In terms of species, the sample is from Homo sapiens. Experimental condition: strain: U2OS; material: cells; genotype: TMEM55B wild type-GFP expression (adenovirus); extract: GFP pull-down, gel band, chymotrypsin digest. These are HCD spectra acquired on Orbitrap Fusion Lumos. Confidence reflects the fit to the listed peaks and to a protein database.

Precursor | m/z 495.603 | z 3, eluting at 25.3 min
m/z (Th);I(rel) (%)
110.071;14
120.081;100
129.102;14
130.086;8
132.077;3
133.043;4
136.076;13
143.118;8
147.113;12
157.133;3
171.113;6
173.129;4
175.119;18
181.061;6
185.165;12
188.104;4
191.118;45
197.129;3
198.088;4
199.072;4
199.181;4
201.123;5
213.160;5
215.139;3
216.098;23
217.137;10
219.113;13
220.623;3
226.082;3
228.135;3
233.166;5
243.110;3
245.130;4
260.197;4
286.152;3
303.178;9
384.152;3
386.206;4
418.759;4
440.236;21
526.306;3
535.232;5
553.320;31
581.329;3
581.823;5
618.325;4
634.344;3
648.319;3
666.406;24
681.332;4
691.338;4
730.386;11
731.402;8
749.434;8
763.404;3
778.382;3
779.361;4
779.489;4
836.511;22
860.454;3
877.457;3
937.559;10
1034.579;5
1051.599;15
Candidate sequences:
1) AFSQNTGLILHQR [0.99]
Theoretical neutral mass: 1483.7896 Da
Explained intensity: 66%
Backbone bonds with an ion: 10 of 12
From protein: Zinc finger protein with KRAB and SCAN domains 8 (ZKSCAN8, Q15776)
Location: 386-398
Organism: Homo sapiens
Order not fixed by the main ion series: A1-F2, S3-Q4
Peak assignments: 110.071 is Imm-H, 120.081 is Imm-F, 143.118 is internal-GL-28, 171.113 is internal-GL, 175.119 is y1, 188.104 is internal-SQ-28, 191.118 is a2, 198.088 is internal-SQ-18, 216.098 is internal-SQ, 219.113 is b2, 220.623 is y3(2+), 243.110 is internal-QN, 286.152 is y2-17, 303.178 is y2, 386.206 is internal-NTGL, 418.759 is y7(2+), 440.236 is y3, 526.306 is y9(2+), 553.320 is y4, 581.329 is y10-18(2+), 581.823 is y10-17(2+), 666.406 is y5, 779.489 is y6, 836.511 is y7, 937.559 is y8, 1034.579 is y9-17, 1051.599 is y9